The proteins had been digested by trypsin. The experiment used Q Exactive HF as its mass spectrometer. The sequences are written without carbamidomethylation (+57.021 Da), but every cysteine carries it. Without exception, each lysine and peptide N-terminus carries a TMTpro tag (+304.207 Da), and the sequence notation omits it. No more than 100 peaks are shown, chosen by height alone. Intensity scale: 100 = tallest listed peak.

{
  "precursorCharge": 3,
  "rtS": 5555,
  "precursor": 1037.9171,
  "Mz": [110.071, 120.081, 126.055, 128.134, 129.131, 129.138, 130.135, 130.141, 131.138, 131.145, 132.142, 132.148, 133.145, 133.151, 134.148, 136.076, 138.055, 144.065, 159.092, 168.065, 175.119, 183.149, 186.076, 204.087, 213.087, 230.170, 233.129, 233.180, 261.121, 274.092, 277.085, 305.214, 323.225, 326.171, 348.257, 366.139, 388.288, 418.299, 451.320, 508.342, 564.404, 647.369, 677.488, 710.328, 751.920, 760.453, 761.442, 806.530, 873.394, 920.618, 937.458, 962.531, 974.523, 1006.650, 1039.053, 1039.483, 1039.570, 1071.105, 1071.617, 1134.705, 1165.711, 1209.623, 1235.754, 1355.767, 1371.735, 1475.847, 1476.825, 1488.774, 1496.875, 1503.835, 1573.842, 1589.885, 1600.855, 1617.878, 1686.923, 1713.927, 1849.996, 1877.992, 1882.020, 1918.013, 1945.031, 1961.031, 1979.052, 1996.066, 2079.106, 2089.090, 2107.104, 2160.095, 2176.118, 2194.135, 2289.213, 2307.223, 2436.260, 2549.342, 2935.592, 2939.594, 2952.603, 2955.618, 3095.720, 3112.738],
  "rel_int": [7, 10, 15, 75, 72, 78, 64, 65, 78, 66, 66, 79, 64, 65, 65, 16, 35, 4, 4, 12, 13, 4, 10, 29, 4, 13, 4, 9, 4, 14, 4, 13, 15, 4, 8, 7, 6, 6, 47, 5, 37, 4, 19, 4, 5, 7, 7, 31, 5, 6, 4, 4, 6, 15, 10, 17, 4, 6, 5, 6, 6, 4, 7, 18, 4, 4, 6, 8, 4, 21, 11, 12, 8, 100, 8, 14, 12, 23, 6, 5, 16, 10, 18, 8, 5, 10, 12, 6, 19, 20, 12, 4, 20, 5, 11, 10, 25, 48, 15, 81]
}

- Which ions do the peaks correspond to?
  y1 at 451.32, y2 at 564.40, y3 at 677.49, y4 at 806.53, y6 at 1006.65, y7 at 1134.71, y8 at 1235.75, b9 at 1355.77, b10^2+ at 751.92, b12 at 1713.93, b16-NH3 at 2176.12, b18-NH3^2+ at 1209.62, Imm-F at 120.08, Imm-Y at 136.08, intact tag at 305.21, tag reporter at 128.13, tag reporter at 129.13, tag reporter at 129.14, tag reporter at 130.14, tag reporter at 130.14, tag reporter at 131.14, tag reporter at 131.15, tag reporter at 132.14, tag reporter at 132.15, tag reporter at 133.15, tag reporter at 133.15, tag reporter at 134.15

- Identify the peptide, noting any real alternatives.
  1) SITRPFSVYFNPYTQSIEILK (98%)

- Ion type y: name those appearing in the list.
  y1, y2, y3, y4, y6, y7 and y8.

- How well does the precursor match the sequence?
  Error -0.2 ppm vs. calculated m/z 1037.9173.